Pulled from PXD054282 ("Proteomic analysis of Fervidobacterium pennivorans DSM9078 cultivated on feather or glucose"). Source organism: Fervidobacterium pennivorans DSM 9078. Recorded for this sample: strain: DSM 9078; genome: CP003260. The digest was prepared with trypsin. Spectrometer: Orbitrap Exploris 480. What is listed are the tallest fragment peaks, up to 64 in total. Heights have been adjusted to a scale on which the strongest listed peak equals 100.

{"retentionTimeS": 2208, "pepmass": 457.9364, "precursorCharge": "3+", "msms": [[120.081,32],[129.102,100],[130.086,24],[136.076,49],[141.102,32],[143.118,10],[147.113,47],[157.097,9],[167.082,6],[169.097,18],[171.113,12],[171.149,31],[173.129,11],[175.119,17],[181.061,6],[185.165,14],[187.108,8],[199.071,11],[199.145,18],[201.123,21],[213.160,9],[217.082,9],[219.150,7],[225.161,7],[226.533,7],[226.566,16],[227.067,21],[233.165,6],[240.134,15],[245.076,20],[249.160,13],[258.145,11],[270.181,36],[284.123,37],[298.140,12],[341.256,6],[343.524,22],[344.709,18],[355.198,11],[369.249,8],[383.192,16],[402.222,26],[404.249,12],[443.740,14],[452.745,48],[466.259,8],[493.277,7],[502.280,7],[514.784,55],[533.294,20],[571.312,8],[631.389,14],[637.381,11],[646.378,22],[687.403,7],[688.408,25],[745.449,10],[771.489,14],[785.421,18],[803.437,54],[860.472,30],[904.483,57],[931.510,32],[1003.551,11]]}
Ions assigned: 129.102 = a2, 157.097 = b2, 175.119 = y1, 270.181 = b3, 341.256 = a4, 344.709 = y7++, 369.249 = b4, 402.222 = y8++, 443.740 = y9-H2O++, 452.745 = y9++, 493.277 = y10-H2O++, 502.280 = y10++, 631.389 = y6, 688.408 = y7, 785.421 = y8-H2O, 803.437 = y8, 904.483 = y9, 1003.551 = y10
Best candidate: VGIVVTN[+0.9840]GGGTIKR (confidence 99%)
Chemical formula: C59H106N18O19
Monoisotopic mass: 1370.7882 Da
Observed mass: 1370.787 Da